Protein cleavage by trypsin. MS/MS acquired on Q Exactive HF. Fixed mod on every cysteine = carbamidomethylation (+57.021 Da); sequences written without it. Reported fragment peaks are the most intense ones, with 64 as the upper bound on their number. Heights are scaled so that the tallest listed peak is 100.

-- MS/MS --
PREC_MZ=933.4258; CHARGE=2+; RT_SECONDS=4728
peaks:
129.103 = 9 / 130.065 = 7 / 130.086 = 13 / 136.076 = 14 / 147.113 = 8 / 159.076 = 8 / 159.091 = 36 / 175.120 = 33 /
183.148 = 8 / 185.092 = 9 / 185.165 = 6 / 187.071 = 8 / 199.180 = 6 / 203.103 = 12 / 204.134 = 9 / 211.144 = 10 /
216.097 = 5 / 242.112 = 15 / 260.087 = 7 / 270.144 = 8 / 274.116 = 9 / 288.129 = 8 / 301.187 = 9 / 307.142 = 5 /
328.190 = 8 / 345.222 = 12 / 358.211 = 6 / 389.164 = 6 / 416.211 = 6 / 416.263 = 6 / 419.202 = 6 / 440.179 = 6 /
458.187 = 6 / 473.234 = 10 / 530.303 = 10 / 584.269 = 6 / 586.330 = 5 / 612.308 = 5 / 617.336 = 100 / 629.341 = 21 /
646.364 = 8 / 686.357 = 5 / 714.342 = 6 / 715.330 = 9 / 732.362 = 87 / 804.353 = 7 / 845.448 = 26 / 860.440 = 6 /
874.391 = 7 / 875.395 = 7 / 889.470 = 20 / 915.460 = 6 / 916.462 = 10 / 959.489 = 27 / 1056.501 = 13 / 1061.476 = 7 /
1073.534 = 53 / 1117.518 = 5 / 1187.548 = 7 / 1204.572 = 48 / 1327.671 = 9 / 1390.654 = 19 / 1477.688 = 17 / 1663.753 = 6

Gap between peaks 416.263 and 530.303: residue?
The gap equals 114.040 and corresponds to asparagine (N), which has a residue mass of 114.043.

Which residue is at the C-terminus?
The residue is arginine (R).

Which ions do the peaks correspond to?
y1 at 175.120; y3 at 345.222; y4 at 416.263; y5 at 530.303; y6 at 617.336; y7 at 732.362; y8 at 845.448; y9 at 959.489; y10 at 1073.534; y11 at 1204.572; y12 at 1390.654; y13 at 1477.688; y15 at 1663.753; b2 at 203.103; b4 at 389.164; y7-NH3 at 715.330; y10-NH3 at 1056.501; y11-NH3 at 1187.548; y16-NH3++ at 874.391; b2-H2O at 185.092; b3-H2O at 242.112; b5-H2O at 458.187; int TG at 159.076; int GE at 187.071; imm(W) at 159.091

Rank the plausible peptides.
TTGESWMNNLN(+0.98)SNAGLR [99%]

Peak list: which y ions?
y1, y3, y4, y5, y6, y7, y8, y9, y10, y11, y12, y13 and y15.